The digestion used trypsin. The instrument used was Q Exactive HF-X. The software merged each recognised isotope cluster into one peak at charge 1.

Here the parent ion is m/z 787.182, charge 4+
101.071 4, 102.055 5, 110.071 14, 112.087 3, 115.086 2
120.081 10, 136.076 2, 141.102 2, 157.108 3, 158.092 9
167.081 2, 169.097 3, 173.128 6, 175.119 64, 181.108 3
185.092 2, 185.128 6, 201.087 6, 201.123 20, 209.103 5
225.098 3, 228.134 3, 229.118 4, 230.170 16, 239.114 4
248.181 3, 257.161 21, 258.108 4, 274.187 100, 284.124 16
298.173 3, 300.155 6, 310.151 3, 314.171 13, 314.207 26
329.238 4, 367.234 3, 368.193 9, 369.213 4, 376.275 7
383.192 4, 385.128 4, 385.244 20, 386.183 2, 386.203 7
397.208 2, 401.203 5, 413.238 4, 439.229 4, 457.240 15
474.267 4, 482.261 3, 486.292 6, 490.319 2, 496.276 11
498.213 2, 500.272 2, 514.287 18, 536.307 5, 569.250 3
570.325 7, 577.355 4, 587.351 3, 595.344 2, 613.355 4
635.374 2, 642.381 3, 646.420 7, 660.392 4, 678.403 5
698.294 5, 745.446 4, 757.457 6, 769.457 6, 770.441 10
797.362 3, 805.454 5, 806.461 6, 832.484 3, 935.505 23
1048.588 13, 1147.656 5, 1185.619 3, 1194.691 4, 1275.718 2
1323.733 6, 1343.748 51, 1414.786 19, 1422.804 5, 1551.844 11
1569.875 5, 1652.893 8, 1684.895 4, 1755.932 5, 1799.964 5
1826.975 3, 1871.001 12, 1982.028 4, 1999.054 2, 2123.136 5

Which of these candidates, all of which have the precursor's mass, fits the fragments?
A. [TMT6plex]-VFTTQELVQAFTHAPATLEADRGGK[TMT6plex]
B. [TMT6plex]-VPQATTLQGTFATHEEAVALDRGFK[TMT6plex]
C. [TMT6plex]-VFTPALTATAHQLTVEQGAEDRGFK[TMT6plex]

Best fit: A
Ion types: b and y; matched: 19 for A, 2 for B and 4 for C.

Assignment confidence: confident, 99%
Peak annotations:
imm(Q) 101.071
imm(E) 102.055
imm(H) 110.071
imm(R-NH3) 112.087
imm(F) 120.081
cleaved tag 230.170
int THA 310.151
int LEA 314.171
b1 329.238
y1 376.275
int FTH 386.183
y3 490.319
b3 577.355
y4 646.420
b4-H2O 660.392
b4 678.403
b5 806.461
y6 832.484
b6 935.505
b7 1048.588
b8 1147.656
b9 1275.718
y11 1343.748
y12 1414.786
y13 1551.844
y14 1652.893
y15 1799.964
y16 1871.001
y17-NH3 1982.028
y17 1999.054